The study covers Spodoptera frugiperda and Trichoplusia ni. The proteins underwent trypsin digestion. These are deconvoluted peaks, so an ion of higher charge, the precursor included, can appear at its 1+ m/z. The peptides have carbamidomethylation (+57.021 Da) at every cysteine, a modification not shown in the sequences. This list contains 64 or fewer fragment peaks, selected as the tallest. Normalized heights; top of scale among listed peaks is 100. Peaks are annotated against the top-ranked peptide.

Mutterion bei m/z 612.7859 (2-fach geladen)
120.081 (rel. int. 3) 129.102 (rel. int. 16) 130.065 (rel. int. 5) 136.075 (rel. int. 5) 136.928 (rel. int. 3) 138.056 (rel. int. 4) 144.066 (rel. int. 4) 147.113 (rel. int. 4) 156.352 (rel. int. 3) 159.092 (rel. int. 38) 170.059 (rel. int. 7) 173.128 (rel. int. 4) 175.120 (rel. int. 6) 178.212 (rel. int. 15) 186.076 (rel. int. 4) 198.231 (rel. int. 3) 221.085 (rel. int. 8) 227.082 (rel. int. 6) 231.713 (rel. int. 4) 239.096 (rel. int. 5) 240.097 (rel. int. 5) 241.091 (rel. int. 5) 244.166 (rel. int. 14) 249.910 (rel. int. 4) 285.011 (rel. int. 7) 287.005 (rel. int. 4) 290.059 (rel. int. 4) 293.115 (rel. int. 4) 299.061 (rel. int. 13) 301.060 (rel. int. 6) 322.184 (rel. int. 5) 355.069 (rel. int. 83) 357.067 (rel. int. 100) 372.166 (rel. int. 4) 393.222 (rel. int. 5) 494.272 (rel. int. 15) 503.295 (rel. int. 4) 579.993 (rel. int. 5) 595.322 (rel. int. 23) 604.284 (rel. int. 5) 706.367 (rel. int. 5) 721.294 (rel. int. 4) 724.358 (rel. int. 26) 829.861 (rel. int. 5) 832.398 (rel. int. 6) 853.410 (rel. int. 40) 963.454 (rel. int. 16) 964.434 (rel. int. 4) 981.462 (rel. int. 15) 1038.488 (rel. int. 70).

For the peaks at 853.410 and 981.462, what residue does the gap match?
It works out to 128.052, which fits glutamine (Q) (residue mass 128.059).

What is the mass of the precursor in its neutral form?
Taking the proton mass 1.00728 off the m/z and then multiplying by 2 gives 1223.557 Da.

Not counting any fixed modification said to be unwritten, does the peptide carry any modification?
No modification to report.

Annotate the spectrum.
Imm-F: 120.081
Imm-W: 159.092
y1: 175.120
y2: 322.184
b3: 372.166
y3: 393.222
y4: 494.272
y5: 595.322
precursor-17(2+): 604.284
y6: 724.358
y7: 853.410
y8-18: 963.454
y8-17: 964.434
y8: 981.462
y9: 1038.488

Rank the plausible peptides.
WGQEETTAFR
Posterior probability: 0.99

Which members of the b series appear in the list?
b3.